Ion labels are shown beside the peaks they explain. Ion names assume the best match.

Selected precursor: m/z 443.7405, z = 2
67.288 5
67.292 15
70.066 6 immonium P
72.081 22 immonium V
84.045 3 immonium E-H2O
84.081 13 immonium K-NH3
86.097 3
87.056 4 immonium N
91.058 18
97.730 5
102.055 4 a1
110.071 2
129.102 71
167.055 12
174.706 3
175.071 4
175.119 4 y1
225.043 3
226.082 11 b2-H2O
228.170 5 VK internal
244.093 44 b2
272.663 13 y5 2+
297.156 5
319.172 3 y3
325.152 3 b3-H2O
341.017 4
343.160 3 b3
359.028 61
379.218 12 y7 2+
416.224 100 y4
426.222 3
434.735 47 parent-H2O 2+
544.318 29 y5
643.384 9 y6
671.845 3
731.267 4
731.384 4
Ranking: {"ENVKPSGR": "confident"}
Share of listed intensity explained: 60%
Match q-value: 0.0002
From protein: THO complex subunit 2 (THOC2, Q8NI27)
Location: 559-566
Protein's organism: Homo sapiens
Observed mass: 885.466 Da
Residues whose order the peaks leave open: S6-G7

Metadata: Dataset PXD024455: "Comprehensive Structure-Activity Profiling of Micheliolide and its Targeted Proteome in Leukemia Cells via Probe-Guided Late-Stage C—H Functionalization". Source species: Homo sapiens. Recorded for this sample: strain: M9-ENL1; material: cell lysate; extract: neutravidin pull-down with biotinylated micheliolide probe. The protein sample was treated with trypsin for digestion. Instrument: Q Exactive Plus; fragmentation: HCD.